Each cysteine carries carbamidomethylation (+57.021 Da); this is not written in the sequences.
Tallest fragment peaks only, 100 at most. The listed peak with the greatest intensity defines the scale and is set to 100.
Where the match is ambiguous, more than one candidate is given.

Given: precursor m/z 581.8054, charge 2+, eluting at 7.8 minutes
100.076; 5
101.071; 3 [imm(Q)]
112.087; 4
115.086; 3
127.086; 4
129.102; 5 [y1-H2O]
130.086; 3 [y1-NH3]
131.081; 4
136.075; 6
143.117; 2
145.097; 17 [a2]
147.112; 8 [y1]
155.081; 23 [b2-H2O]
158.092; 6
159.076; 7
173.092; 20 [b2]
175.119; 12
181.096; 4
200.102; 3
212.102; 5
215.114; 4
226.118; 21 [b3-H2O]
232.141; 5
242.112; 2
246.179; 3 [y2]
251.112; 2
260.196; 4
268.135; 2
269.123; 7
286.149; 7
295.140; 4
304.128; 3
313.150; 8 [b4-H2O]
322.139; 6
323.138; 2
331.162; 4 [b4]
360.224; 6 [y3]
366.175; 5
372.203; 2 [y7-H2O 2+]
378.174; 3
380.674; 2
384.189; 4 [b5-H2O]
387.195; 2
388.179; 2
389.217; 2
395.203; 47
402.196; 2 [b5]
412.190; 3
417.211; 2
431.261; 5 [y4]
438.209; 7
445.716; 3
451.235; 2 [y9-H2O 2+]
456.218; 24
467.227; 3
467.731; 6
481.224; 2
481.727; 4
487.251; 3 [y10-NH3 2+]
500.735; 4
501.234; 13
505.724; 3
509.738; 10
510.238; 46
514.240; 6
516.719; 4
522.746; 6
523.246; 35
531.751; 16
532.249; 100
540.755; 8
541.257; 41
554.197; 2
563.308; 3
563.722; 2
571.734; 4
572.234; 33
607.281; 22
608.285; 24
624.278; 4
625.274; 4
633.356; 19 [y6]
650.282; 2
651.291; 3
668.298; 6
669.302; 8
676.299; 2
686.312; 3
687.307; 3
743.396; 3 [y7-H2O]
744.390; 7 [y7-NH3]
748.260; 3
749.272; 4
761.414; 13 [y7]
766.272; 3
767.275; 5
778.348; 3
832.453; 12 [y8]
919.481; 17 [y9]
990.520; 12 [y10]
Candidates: {"ATASAQTTANVK": "very strong"}
Modified residues: none; Monoisotopic mass: 1161.5990 Da; Error: -2.3 ppm; Matched intensity: 25%; Cleavages seen: 9 of 11; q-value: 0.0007; Measured neutral mass: 1161.596 Da; Termini: one end was not made by the enzyme

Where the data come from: Sample organism: Arabidopsis thaliana. The digestion used trypsin. Instrument and fragmentation method: LTQ, HCD.